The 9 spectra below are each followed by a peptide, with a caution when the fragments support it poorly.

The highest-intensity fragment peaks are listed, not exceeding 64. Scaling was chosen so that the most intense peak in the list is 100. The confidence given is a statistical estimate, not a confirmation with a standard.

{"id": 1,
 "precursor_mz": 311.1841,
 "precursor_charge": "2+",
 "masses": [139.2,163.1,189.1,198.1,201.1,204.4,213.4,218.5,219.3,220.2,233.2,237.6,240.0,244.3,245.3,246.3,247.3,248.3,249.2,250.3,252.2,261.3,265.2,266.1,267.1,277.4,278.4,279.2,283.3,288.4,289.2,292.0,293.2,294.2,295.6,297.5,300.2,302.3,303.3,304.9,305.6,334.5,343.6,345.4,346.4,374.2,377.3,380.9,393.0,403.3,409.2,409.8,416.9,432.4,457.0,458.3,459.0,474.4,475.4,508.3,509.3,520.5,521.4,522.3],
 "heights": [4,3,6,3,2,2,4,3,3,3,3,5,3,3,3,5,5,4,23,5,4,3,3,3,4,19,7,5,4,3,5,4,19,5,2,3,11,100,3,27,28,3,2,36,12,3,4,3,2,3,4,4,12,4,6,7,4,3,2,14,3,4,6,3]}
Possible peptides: none found

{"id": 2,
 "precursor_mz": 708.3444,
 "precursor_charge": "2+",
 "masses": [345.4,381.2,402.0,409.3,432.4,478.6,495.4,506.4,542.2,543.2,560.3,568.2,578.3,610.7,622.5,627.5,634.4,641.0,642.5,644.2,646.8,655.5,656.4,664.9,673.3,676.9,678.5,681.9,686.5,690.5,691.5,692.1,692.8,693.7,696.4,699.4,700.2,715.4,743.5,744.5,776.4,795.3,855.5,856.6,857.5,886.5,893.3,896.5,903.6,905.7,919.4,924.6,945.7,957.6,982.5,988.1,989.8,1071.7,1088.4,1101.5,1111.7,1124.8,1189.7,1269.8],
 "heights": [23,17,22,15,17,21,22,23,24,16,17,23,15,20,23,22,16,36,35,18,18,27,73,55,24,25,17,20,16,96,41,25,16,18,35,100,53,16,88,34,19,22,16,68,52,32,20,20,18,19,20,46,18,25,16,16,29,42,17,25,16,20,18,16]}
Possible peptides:
1) DSAANTITFNFSK | secure, 98%
Modified residues: none
Explained peaks:
699.4 → precursor-H2O 2+
743.5 → y6
656.4 → b7-NH3
856.6 → y7
1071.7 → y9
642.5 → y5
744.5 → y6 isotope
655.5 → b7-H2O
957.6 → y8
345.4 → b4
495.4 → y4
903.6 → b9-H2O
381.2 → y3
560.3 → b6
1269.8 → b12

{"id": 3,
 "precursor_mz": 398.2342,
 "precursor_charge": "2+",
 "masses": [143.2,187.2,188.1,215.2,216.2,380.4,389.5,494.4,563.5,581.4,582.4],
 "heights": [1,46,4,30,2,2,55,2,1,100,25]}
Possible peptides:
1) TLSFSIK | favoured, 75%
Explained peaks:
581.4 → y5
389.5 → precursor-H2O 2+
187.2 → a2
215.2 → b2
582.4 → y5 isotope
494.4 → y4

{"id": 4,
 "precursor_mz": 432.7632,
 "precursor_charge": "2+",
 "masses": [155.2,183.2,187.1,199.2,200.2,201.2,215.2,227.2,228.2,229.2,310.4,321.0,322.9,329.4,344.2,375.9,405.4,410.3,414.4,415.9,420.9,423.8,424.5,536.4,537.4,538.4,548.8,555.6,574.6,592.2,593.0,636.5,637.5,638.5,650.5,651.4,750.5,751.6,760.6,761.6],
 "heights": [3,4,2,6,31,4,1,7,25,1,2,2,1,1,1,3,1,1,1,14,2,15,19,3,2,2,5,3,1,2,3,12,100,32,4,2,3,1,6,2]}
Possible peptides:
1) NITLLYK | uncertain, 45%
Explained peaks:
637.5 → y5
638.5 → y5 isotope
200.2 → a2
228.2 → b2
423.8 → precursor-H2O 2+
375.9 → y6 2+
536.4 → y4
750.5 → y6
538.4 → b5-NH3
751.6 → y6 isotope

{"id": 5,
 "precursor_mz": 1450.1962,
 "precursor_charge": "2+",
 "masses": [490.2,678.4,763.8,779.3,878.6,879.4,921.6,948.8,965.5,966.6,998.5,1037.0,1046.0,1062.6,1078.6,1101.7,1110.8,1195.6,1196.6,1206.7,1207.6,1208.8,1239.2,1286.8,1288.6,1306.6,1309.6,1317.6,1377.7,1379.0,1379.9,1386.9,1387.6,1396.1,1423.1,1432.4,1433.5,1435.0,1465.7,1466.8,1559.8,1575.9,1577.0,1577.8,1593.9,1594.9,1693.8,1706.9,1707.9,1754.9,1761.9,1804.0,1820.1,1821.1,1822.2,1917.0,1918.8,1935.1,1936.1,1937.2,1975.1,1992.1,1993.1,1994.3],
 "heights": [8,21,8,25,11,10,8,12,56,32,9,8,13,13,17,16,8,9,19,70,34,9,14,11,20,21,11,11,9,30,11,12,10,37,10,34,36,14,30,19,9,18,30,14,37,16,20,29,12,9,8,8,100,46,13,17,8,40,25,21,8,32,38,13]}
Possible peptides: unassigned

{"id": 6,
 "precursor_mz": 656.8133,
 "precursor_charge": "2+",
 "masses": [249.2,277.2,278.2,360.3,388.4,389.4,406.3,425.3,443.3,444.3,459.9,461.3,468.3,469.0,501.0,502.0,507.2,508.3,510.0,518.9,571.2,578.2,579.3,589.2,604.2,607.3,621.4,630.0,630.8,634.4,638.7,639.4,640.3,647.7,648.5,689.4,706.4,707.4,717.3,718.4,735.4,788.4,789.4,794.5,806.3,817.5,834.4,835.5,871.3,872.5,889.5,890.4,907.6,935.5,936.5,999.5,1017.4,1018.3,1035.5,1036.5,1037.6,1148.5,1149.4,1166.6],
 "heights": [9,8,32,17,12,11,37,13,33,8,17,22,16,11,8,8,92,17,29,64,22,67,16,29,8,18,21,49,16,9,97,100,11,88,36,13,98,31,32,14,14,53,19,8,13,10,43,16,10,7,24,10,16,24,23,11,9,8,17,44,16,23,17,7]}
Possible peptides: unidentified

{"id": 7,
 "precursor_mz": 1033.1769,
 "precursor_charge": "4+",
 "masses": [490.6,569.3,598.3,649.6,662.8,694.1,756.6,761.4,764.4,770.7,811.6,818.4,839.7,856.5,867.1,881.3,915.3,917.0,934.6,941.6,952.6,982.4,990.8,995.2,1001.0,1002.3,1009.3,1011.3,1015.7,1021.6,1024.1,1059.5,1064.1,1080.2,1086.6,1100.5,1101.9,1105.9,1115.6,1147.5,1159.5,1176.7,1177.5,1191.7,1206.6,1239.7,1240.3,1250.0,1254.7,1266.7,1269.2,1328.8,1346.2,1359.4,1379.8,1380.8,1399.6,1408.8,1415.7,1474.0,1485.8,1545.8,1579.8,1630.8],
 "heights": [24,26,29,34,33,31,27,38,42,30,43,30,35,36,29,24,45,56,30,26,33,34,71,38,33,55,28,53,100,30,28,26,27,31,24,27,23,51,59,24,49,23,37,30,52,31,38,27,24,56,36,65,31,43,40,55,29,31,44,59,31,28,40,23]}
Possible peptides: no reliable match

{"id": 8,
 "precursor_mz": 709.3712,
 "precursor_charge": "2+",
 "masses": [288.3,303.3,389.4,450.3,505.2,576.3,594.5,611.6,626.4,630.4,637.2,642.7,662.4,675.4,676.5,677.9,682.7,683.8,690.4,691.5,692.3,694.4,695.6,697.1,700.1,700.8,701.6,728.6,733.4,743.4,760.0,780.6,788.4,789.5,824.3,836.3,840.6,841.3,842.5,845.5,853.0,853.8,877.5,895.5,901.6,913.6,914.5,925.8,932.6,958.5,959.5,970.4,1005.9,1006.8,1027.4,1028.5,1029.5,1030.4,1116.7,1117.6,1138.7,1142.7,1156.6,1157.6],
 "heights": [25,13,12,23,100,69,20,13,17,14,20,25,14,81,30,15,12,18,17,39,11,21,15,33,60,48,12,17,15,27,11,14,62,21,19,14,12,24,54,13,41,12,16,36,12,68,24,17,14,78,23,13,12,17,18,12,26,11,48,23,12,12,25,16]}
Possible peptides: none found

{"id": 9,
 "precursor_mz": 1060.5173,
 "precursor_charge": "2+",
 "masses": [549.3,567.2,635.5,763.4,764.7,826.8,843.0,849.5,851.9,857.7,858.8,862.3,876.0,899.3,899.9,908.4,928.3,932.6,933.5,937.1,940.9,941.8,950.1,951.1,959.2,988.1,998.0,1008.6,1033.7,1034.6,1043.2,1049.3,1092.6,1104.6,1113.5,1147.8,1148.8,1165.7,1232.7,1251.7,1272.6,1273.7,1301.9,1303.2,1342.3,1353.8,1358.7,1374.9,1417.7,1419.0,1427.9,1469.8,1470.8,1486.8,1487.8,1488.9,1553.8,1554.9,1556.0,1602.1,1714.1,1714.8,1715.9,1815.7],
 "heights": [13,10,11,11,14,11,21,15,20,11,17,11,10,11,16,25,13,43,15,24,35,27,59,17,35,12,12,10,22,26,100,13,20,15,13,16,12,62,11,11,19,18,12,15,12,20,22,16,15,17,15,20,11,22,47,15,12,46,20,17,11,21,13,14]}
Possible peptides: none found

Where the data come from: Species listed for the study: Bathymodiolus thermophilus and Bathymodiolus azoricus. Sample details: material: gill tissue. The proteins underwent trypsin digestion. The fragment scans are low resolution (about ±0.5 m/z).